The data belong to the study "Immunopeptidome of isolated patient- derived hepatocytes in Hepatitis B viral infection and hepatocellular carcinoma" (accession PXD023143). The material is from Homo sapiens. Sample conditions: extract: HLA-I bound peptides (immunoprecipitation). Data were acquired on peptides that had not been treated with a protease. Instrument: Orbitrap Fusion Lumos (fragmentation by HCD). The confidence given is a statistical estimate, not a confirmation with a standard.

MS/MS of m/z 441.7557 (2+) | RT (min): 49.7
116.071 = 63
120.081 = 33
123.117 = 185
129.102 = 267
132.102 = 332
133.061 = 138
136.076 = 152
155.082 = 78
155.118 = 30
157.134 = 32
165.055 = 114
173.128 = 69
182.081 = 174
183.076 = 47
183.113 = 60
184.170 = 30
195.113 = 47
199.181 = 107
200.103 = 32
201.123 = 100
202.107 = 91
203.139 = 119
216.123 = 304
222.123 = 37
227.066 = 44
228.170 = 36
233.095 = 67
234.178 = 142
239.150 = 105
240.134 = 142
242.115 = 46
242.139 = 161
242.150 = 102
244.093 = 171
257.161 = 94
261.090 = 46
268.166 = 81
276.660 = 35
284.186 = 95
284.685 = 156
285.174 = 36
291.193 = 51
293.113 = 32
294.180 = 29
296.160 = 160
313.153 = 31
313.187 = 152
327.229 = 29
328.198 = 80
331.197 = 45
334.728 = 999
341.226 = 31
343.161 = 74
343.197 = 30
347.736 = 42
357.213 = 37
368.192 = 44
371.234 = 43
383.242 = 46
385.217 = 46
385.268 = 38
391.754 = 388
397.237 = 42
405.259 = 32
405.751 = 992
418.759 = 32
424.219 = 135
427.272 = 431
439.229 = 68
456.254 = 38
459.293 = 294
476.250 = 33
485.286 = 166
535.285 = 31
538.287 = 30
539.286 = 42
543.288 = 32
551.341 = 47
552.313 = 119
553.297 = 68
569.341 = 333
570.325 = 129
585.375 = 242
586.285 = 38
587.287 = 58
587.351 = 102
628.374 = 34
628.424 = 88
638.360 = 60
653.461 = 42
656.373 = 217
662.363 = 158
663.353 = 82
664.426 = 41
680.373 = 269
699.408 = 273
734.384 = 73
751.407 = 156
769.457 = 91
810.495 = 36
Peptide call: [Gln->pyro-Glu]-QALQKQAL
Match probability: 99%
PTMs: cyclisation to pyroglutamate on the N-terminus
Calculated mass: 881.4971 Da
Precursor error: -0.2 ppm
Share of listed intensity explained: 23%
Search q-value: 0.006
Source protein: G0/G1 switch protein 2 (G0S2, P27469)
Protein's organism: Homo sapiens
Ions assigned: {"132.102": "y(1)", "155.082": "a(2)", "183.076": "b(2)", "203.139": "y(2)", "268.166": "a(3)", "276.660": "b(5) 2+", "294.180": "y(5) 2+", "296.160": "b(3)", "313.187": "y(3)-H2O", "328.198": "KQA internal", "331.197": "y(3)", "385.217": "QKQ internal", "424.219": "b(4)", "456.254": "QKQA internal", "459.293": "y(4)", "535.285": "b(5)-NH3", "552.313": "b(5)", "570.325": "y(5)-NH3", "587.351": "y(5)", "662.363": "b(6)-H2O", "680.373": "b(6)", "734.384": "b(7)-NH3", "751.407": "b(7)"}